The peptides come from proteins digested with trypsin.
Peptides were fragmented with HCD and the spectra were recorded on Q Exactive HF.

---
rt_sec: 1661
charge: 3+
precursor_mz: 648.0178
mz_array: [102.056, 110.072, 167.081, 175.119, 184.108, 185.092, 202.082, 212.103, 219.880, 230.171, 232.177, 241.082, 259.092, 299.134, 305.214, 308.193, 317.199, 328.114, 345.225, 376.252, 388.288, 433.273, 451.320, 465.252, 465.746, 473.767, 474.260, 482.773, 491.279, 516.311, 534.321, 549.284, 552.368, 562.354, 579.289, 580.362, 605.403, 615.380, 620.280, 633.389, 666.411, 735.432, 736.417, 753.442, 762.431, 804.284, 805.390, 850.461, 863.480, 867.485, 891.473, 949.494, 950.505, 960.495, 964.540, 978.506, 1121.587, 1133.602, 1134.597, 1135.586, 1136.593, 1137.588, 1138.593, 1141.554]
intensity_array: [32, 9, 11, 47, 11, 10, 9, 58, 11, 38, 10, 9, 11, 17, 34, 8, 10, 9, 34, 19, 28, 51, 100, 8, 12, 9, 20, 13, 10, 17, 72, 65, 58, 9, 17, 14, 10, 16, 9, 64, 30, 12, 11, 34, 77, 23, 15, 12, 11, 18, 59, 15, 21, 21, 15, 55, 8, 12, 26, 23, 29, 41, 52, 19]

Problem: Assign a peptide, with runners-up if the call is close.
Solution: [+304.2071]-QTVEESPNSNTK[+304.2071]
Reliability: high, 99%

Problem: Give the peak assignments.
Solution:
451.320 y1
762.431 b4
534.321 b2
633.389 b3
891.473 b5
552.368 y2
212.103 internal-PN
978.506 b6
433.273 b1
753.442 y4
305.214 intact tag
102.056 immonium E
666.411 y3
960.495 b6-H2O
950.505 a6
474.260 y6-NH3++
867.485 y5
299.134 internal-SPN
516.311 b2-H2O
615.380 b3-H2O
964.540 y6
482.773 y6++
850.461 y5-NH3
735.432 y4-H2O
167.081 internal-SP-H2O
736.417 y4-NH3
863.480 a5
184.108 internal-PN-CO
259.092 internal-EE
185.092 internal-SP
473.767 y6-H2O++
202.082 internal-NS
241.082 internal-EE-H2O

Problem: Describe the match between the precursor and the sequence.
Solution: The error is +0.8 ppm relative to the theoretical m/z of 648.0173.

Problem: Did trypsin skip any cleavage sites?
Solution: Zero missed sites.

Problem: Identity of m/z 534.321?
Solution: The ion b2 gives the peak at m/z 534.321; it corresponds to the first 2 residues (QT), charge 1+.

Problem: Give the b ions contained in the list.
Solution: b1, b2, b3, b4, b5 and b6.